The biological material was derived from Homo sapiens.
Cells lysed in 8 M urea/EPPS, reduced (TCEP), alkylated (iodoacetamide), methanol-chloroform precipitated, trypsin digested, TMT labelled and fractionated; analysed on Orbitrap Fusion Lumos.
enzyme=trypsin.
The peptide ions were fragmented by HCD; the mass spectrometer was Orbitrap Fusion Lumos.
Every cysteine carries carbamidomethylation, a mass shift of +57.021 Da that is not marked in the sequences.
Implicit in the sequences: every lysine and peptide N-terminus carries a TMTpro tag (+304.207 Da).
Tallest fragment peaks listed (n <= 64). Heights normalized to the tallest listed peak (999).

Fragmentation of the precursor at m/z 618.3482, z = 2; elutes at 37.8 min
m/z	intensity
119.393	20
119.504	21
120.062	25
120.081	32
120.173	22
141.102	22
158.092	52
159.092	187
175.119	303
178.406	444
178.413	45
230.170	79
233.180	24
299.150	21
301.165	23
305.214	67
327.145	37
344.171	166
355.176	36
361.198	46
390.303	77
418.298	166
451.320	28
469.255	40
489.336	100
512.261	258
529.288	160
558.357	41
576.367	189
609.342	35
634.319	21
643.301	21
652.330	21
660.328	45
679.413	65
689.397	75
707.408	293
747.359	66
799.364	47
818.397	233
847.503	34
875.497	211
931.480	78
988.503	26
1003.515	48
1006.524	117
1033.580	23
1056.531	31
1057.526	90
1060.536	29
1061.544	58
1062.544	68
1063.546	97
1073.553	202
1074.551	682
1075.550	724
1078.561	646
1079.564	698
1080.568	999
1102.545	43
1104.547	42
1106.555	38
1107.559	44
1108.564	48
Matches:
1) LASMPAWR, high
Matched intensity: 33%; Bonds covered: 6 of 7; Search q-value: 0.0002; Protein: Espin (ESPN, B1AK53)
Identified fragments:
175.119 y1
361.198 y2
529.288 y4
660.328 y5
747.359 y6
818.397 y7
418.298 b1
489.336 b2
576.367 b3
707.408 b4
875.497 b6
158.092 y1-17
344.171 y2-17
512.261 y4-17
643.301 y5-17
558.357 b3-18
689.397 b4-18
390.303 a1
679.413 a4
847.503 a6
609.342 p-18(2+)
355.176 internal PAW
159.092 Imm-W
305.214 whole tag